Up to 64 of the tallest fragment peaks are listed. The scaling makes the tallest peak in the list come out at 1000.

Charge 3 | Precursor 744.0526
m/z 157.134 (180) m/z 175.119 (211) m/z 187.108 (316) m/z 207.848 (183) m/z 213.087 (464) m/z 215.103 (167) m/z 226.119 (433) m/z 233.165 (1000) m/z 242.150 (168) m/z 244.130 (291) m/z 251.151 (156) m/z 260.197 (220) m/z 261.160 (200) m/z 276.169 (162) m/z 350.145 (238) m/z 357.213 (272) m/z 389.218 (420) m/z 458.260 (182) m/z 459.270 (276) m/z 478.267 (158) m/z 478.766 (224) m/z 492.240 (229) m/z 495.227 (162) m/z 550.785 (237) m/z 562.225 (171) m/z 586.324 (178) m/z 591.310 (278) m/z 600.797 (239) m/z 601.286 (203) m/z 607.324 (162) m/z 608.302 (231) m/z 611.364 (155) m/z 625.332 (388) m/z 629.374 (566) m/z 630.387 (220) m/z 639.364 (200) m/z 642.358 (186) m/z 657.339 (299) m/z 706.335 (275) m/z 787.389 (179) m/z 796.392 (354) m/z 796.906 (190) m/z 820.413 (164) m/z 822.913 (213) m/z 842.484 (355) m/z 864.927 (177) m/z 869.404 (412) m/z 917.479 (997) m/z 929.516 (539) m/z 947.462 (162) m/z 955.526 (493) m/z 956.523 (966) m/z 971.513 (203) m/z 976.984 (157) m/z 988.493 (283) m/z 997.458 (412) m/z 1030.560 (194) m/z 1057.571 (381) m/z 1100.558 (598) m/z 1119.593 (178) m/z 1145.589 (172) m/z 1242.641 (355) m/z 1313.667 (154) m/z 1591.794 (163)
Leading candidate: FIQLHPDHPDIPYAYYLK (confidence 0.99)
Molecular formula: C109H152N24O27; Theoretical neutral mass: 2229.1259 Da; Error: +4.5 ppm; Measured neutral mass: 2229.136 Da
Marked peaks: 233.165 (a2+) | 260.197 (y2+) | 261.160 (b2+) | 350.145 (internal HPD) | 389.218 (b3+) | 495.227 (internal PYAY) | 562.225 (internal PDHPD) | 586.324 (y4+) | 600.797 (b10++) | 611.364 (a5+) | 639.364 (b5+) | 657.339 (b11++) | 787.389 (b13++) | 796.392 (y13++) | 820.413 (y6+) | 822.913 (b14++) | 864.927 (y14++) | 917.479 (y7+) | 976.984 (b16-H2O++) | 988.493 (b8+) | 1030.560 (y8+) | 1145.589 (y9+) | 1242.641 (y10+) | 1313.667 (b11+) | 1591.794 (y13+)

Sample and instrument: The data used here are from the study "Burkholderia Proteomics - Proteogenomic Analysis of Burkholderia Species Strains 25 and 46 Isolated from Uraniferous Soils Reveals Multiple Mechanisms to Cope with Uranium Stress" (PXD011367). Organism of origin: Burkholderia sp. H5.7(2011). Experimental condition: strain: SRS-46; genome: SAMN08567954; material: cells; treatment: untreated (no uranium); dose: 0 µM uranium; time: 1 day; medium: 4 M medium with 0.04% yeast extract. enzyme=trypsin. Which instrument? Q Exactive.